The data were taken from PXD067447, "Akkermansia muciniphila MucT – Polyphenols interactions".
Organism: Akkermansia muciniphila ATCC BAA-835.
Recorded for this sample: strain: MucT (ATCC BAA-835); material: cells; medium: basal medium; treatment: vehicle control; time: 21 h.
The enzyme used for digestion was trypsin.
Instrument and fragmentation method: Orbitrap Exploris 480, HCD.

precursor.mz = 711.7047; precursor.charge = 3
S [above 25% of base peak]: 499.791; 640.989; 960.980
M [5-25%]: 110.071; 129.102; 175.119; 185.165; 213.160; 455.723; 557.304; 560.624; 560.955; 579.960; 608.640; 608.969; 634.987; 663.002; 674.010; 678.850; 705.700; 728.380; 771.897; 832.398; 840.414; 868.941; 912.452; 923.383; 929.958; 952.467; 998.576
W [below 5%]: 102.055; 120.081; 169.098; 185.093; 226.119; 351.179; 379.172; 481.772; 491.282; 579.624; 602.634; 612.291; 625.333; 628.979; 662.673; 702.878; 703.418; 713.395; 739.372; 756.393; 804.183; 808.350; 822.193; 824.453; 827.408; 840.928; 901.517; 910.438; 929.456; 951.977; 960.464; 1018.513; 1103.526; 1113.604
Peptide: IVPSGHSVQDDPASAVELRR
How sure: secure, 99%
Mods: none | Chemical formula: C90H149N29O31 | Calculated mass: 2132.0974 Da | Precursor error: -2.4 ppm | Bond coverage: 11 of 19 | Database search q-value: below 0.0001 | Source protein: Alpha/beta hydrolase (Amuc_0194, B2UM89) | Taxon: Akkermansia muciniphila
Labelled peaks: E immonium (102.055); H immonium (110.071); PA internal (169.098); y1 (175.119); PS internal (185.093); a2 (185.165); b2 (213.160); PSGH internal (379.172); y9-NH3++ (491.282); y9++ (499.791); y10++ (557.304); y17+++ (608.640); y17+++ iso1 (608.969); y18+++ (640.989); y19+++ (674.010); y12++ (678.850); p-H2O+++ (705.700); y13++ (728.380); y14++ (771.897); y16++ (868.941); y8 (901.517); y17++ (912.452); y18-H2O++ (951.977); y18-NH3++ (952.467); y18++ (960.980); y9 (998.576); y10 (1113.604)